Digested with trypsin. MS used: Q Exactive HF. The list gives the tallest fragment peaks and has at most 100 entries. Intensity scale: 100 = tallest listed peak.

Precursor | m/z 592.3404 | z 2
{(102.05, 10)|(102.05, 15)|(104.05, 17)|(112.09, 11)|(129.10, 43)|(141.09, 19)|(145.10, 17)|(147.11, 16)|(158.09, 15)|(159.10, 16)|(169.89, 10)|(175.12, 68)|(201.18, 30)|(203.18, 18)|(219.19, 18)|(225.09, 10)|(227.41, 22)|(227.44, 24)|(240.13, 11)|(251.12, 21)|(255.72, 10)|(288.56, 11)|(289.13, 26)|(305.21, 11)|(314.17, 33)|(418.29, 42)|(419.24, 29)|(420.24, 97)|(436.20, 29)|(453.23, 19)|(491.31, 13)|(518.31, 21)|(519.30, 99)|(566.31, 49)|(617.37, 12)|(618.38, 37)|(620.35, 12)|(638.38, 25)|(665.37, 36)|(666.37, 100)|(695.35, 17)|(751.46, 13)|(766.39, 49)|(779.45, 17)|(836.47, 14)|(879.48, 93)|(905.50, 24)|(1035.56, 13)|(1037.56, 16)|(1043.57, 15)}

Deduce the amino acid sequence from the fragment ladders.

The precursor at m/z 592.3404 with charge 2+ has a neutral mass of 1182.666 Da.

y ions in order from the C-terminus, measured from water plus a proton (19.018):
y1 175.12: +156.10 = R
y3 453.23: +278.11 = tentatively D + Y, or F + M, order unknown
y4 566.31: +113.08 = L/I
y5 695.35: +129.04 = E
y6 766.39: +71.04 = A
How far from the last y ion to MH+? 417.28 = L/I with the terminal +304.21

b ions, from the N-terminus, starting at a proton (1.007):
b1 418.29: +417.28 = L/I with the terminal +304.21
b3 618.38: +200.09 = tentatively A + E, order unknown

Reading, N- to C-terminus: [iTRAQ8plex]-LAEL[gap 278.11]R (unresolved stretches are given as masses). Leu and Ile weigh the same, so both are written L.

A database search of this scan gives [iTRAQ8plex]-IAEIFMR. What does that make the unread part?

278.11 = FM (calculated 278.109)
Its calculated mass is 1182.674 Da, and the precursor gives 1182.666.

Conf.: 0.98
Peak labels: 102.05 imm(E), 104.05 imm(M), 112.09 imm(R-NH3), 158.09 y1-NH3, 175.12 y1, 289.13 y2-NH3, 305.21 whole tag, 314.17 AEI internal, 418.29 b1, 436.20 y3-NH3, 453.23 y3, 566.31 y4, 618.38 b3, 695.35 y5, 766.39 y6